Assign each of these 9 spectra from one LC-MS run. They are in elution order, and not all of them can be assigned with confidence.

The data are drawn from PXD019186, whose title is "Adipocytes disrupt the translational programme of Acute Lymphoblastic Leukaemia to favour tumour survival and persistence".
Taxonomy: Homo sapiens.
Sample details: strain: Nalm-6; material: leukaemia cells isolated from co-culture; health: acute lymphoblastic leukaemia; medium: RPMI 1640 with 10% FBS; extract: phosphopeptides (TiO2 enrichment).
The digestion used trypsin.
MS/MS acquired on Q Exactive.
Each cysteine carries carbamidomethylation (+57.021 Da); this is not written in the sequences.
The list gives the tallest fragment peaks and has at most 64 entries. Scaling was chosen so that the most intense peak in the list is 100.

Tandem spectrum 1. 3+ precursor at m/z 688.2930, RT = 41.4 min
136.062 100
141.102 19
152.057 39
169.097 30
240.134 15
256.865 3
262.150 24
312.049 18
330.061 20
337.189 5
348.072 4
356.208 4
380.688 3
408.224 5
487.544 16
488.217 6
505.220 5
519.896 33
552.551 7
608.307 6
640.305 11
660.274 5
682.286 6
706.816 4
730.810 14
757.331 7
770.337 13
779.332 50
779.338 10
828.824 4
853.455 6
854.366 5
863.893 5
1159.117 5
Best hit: APAPAPPPS(ph)GSTSCGDRDSR
Certainty: 30%
Lower-ranked matches: APAPAPPPSGSTS(ph)CGDRDSR (confidence 25%); APAPAPPPSGS(ph)TSCGDRDSR (confidence 20%); APAPAPPPSGST(ph)SCGDRDSR (confidence 10%)
Same sequence; the site is what is uncertain.
From protein: Splicing factor, arginine/serine-rich 19 (SCAF1, Q9H7N4); Protein's organism: Homo sapiens; Precursor neutral mass: 2061.857 Da
Ion assignments under the best match: 141.102: a(2), 169.097: b(2), 240.134: b(3), 262.150: y(2), 337.189: b(4), 408.224: b(5), 682.286: precursor-H2O 3+, 730.810: y(14)-H3PO4 2+, 779.338: y(15)-H3PO4 2+

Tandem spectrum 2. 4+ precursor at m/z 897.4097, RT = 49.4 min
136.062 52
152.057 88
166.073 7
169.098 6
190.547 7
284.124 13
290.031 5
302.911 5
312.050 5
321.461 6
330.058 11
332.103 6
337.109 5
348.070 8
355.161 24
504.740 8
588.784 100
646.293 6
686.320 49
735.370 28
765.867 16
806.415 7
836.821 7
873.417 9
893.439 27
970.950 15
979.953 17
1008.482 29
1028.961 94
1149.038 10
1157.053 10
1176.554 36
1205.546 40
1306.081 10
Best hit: RAGSSASS(ph)PPSASSSPHPSAAVPAADPADSASGSSNKR
Certainty: 25%
Lower-ranked matches: RAGSSAS(ph)SPPSASSSPHPSAAVPAADPADSASGSSNKR (confidence 10%); RAGS(ph)SASSPPSASSSPHPSAAVPAADPADSASGSSNKR (confidence 5%); RAGSS(ph)ASSPPSASSSPHPSAAVPAADPADSASGSSNKR (confidence 5%)
Same sequence; the site is what is uncertain.
Precursor neutral mass: 3585.610 Da
Ion assignments under the best match: 169.098: int. PA, 284.124: int. ADP, 355.161: int. PAAD, 504.740: y(10) 2+, 588.784: y(12) 2+, 646.293: y(13) 2+, 686.320: b(22) 3+, 735.370: y(7), 765.867: y(16) 2+, 806.415: y(8), 893.439: y(9), 979.953: b(22)-H3PO4 2+, 1008.482: y(10), 1028.961: b(22) 2+, 1157.053: b(26)-H3PO4 2+, 1176.554: y(12)

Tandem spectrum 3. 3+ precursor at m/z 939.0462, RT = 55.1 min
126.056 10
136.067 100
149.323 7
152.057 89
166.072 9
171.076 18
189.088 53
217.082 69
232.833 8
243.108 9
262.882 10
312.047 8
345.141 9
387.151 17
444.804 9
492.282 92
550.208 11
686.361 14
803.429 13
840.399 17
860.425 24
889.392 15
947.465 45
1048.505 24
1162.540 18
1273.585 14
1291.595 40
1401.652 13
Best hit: SETS(ph)TSDNTETYQENTSSSGHPTFK
Certainty: 25%
Lower-ranked matches: SETSTS(ph)DNTETYQENTSSSGHPTFK (confidence 20%); SETSTSDNT(ph)ETYQENTSSSGHPTFK (confidence 15%); SET(ph)STSDNTETYQENTSSSGHPTFK (confidence 10%)
Same sequence; the site is what is uncertain.
Precursor neutral mass: 2814.117 Da
Ion assignments under the best match: 189.088: a(2), 217.082: b(2), 345.141: int. NTE, 387.151: b(4)-H3PO4, 492.282: y(4), 686.361: y(6), 860.425: y(8), 947.465: y(9), 1048.505: y(10), 1162.540: y(11), 1273.585: y(12)-H2O, 1291.595: y(12)

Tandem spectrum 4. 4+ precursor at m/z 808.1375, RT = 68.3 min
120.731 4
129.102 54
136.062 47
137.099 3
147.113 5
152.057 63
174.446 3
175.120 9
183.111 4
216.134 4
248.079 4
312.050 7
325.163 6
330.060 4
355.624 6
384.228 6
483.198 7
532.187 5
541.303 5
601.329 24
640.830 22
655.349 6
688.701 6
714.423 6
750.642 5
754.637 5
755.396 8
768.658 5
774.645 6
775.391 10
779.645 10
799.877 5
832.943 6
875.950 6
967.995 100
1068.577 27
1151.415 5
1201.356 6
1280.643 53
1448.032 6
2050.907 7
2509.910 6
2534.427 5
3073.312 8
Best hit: QGRPS(ph)PTS(ph)PVKPSSPASKPDGPAELPLTDR
Certainty: 45%
Lower-ranked matches: QGRPSPT(ph)S(ph)PVKPSSPASKPDGPAELPLTDR (confidence 5%); QGRPS(ph)PT(ph)SPVKPSSPASKPDGPAELPLTDR (confidence 5%)
Same sequence; the site is what is uncertain.
Precursor neutral mass: 3228.521 Da
Ion assignments under the best match: 175.120: y(1), 216.134: int. SK, 325.163: b(3)-NH3, 384.228: int. PASK, 601.329: y(5), 640.830: y(12) 2+, 714.423: y(6), 775.391: y(15)-NH3 2+, 875.950: y(17) 2+, 967.995: y(19) 2+, 1068.577: y(10), 1280.643: y(12)

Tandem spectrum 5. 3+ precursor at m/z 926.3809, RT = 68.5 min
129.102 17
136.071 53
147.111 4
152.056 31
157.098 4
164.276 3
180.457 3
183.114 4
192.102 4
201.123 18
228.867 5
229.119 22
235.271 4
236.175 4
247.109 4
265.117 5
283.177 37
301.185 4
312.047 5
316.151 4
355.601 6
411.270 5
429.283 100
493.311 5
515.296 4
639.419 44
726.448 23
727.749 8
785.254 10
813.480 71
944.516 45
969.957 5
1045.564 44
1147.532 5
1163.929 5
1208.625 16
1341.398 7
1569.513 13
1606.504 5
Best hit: LDSS(ph)EMDHSENEDYTMSSPLPGKK
Certainty: 45%
Lower-ranked matches: LDSSEMDHS(ph)ENEDYTMSSPLPGKK (confidence 40%)
Same sequence; the site is what is uncertain.
From protein: Sister chromatid cohesion protein PDS5 homolog B (PDS5B, Q9NTI5); Protein's organism: Homo sapiens; Precursor neutral mass: 2776.121 Da
Ion assignments under the best match: 129.102: y(1)-H2O, 147.111: y(1), 201.123: a(2), 229.119: b(2), 247.109: int. YT-H2O, 265.117: int. YT, 283.177: int. PGK, 316.151: b(3), 411.270: y(4)-H2O, 429.283: y(4), 493.311: int. PLPGK, 639.419: y(6), 726.448: y(7), 727.749: b(12) 2+, 785.254: b(13) 2+, 813.480: y(8), 944.516: y(9), 1045.564: y(10), 1208.625: y(11), 1569.513: b(13)

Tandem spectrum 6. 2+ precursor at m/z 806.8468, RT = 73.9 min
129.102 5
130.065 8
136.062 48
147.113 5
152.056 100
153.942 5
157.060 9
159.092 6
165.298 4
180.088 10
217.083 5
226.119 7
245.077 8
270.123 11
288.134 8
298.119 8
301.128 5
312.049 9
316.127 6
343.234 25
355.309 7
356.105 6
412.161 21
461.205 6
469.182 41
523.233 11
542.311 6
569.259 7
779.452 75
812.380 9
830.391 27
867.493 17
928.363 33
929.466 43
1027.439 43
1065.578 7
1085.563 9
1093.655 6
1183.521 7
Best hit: EWNGVVSESDS(ph)PVK
Certainty: 60%
Lower-ranked matches: EWNGVVS(ph)ESDSPVK (confidence 15%); EWNGVVSES(ph)DSPVK (confidence 10%)
Same sequence; the site is what is uncertain.
From protein: DNA ligase 1 (LIG1, P18858); Protein's organism: Homo sapiens; Precursor neutral mass: 1611.679 Da
Ion assignments under the best match: 129.102: y(1)-H2O, 147.113: y(1), 159.092: Imm-W, 217.083: int. SE, 288.134: a(2), 298.119: b(2)-H2O, 301.128: int. WN, 316.127: b(2), 343.234: y(3), 412.161: b(3)-H2O, 469.182: b(4)-H2O, 830.391: y(8)-H3PO4, 928.363: y(8), 929.466: y(9)-H3PO4, 1027.439: y(9), 1183.521: y(11)

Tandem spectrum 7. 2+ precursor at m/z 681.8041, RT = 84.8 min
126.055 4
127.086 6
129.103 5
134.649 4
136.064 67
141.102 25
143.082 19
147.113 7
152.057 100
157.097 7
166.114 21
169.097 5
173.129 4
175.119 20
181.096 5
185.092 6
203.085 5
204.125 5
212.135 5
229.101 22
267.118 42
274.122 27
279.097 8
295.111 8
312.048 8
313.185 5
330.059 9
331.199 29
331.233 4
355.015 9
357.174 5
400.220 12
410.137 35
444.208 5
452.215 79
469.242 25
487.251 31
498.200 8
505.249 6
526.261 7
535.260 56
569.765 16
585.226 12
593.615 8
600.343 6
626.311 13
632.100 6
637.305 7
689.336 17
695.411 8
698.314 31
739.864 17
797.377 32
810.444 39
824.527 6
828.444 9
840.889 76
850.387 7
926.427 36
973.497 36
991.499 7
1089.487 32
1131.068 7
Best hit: AAMYDIISS(ph)PSK
Certainty: 95%
Theoretical neutral mass: 1361.5938 Da; From protein: Nipped-B-like protein (NIPBL, Q6KC79); Protein's organism: Homo sapiens; Precursor neutral mass: 1361.594 Da
Ion assignments: 129.103: y(1)-H2O, 143.082: b(2), 147.113: y(1), 274.122: b(3), 313.185: y(3)-H2O, 331.199: y(3), 400.220: y(4)-H3PO4, 410.137: int. MYD, 487.251: y(5)-H3PO4, 498.200: y(4), 585.226: y(5), 600.343: y(6)-H3PO4, 698.314: y(6), 828.444: y(8)-H3PO4, 926.427: y(8), 991.499: y(9)-H3PO4, 1089.487: y(9)

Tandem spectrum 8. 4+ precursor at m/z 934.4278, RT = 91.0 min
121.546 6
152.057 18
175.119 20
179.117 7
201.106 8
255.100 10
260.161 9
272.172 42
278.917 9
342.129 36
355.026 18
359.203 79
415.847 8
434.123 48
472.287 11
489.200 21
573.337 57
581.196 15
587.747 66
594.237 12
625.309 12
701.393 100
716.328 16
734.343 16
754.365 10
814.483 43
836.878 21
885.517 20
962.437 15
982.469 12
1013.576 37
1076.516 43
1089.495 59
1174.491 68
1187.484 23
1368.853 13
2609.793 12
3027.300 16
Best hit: EKEPSYPMPVQETQAPES(ph)PGENSEQALQTLSPR
Certainty: 70%
Lower-ranked matches: EKEPSYPMPVQET(ph)QAPESPGENSEQALQTLSPR (confidence 15%); EKEPSYPMPVQETQAPESPGENS(ph)EQALQTLSPR (confidence 5%)
Same sequence; the site is what is uncertain.
From protein: Mitochondrial antiviral-signaling protein (MAVS, Q7Z434); Protein's organism: Homo sapiens; Precursor neutral mass: 3733.682 Da
Ion assignments under the best match: 175.119: y(1), 272.172: y(2), 359.203: y(3), 472.287: y(4), 573.337: y(5), 701.393: y(6), 716.328: b(6)-H2O, 734.343: b(6), 814.483: y(7), 885.517: y(8), 962.437: b(8), 1013.576: y(9), 1187.484: b(21)-H2O 2+

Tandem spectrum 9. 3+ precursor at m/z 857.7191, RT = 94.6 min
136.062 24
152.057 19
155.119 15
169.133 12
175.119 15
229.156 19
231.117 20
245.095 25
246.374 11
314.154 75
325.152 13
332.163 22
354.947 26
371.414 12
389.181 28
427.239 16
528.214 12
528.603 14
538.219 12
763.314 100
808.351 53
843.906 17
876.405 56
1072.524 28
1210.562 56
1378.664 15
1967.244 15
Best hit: VMTIPYQPM(ox)PASS(ph)PVICAGGQDR
Certainty: 65%
Lower-ranked matches: VMTIPYQPM(ox)PAS(ph)SPVICAGGQDR (confidence 15%); VMTIPY(ph)QPM(ox)PASSPVICAGGQDR (confidence 10%)
Same sequence; the site is what is uncertain.
From protein: Poly(rC)-binding protein 1 (PCBP1, Q15365); Protein's organism: Homo sapiens; Precursor neutral mass: 2570.135 Da
Ion assignments under the best match: 175.119: y(1), 231.117: b(2), 245.095: int. PM(ox), 314.154: b(3)-H2O, 332.163: b(3), 389.181: int. PYQ, 427.239: b(4)-H2O, 763.314: y(7), 876.405: y(8), 1072.524: y(10)